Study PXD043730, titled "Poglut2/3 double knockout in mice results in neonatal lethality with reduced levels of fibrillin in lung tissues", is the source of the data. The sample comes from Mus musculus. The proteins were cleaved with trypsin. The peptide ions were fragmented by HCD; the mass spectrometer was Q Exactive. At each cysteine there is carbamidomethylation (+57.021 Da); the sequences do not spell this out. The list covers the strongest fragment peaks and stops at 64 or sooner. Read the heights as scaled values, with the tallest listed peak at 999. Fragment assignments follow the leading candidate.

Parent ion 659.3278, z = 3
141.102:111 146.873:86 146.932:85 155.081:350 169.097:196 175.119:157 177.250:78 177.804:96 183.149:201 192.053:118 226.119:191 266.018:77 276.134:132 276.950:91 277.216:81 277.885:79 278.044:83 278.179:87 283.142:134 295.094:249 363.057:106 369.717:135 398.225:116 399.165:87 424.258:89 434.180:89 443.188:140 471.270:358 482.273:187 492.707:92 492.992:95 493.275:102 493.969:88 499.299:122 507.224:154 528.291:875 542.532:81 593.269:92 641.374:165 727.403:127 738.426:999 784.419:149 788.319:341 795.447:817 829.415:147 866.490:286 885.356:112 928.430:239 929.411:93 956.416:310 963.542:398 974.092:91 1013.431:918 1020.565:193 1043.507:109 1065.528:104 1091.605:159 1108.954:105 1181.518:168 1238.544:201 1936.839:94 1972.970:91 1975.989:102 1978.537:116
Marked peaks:
- 738.426: y8
- 1013.431: b11
- 528.291: y6
- 795.447: y9
- 963.542: y11
- 471.270: y5
- 155.081: internal GP
- 788.319: b8
- 956.416: b10
- 866.490: y10
- 1238.544: b14
- 169.097: internal PA
- 1020.565: y12
- 226.119: internal GPA
- 482.273: y11 2+
- 1181.518: b13
- 641.374: y7
- 1091.605: y13
- 175.119: y1
- 507.224: b11 2+
- 443.188: b9 2+
- 369.717: y8 2+
- 283.142: internal GPAG
- 398.225: y9 2+
- 141.102: internal PA-CO
- 493.275: internal PAGPIG
- 434.180: b9-H2O 2+
Suggested sequence: N(deam)GDRGETGPAGPAGPIGPAGAR, more likely than not